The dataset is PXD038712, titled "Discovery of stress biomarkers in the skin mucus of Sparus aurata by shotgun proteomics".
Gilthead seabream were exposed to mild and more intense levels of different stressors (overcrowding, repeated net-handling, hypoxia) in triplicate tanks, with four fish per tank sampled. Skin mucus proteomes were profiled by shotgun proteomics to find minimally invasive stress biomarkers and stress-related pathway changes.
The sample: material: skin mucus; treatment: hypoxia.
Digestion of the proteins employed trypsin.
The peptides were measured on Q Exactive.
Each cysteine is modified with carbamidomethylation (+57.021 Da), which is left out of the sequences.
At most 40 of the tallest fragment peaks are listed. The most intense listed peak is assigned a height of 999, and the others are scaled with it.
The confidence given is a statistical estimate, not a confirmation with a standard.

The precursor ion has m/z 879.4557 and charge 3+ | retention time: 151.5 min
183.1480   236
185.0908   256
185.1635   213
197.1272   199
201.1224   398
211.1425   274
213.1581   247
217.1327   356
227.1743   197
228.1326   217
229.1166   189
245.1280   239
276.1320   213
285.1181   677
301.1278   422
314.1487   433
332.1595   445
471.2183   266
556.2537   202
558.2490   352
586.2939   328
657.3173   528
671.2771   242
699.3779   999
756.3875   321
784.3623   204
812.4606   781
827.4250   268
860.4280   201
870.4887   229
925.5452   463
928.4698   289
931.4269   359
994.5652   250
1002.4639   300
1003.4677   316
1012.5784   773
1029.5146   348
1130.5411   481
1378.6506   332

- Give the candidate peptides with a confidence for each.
  HYTLALLLSPFSYTTTAVVSSVHE - secure, 99%

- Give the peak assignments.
  285.12 y2 | 471.22 y4 | 558.25 y5 | 657.32 y6 | 756.39 y7 | 827.43 y8 | 928.47 y9 | 1029.51 y10 | 301.13 b2 | 586.29 b5 | 699.38 b6 | 812.46 b7 | 925.55 b8 | 1012.58 b9 | 994.57 b9-H2O | 185.09 internal-SP | 201.12 internal-LS | 217.13 internal-PF-CO | 227.17 internal-LL | 245.13 internal-PF | 314.15 internal-SPF-H2O | 332.16 internal-SPF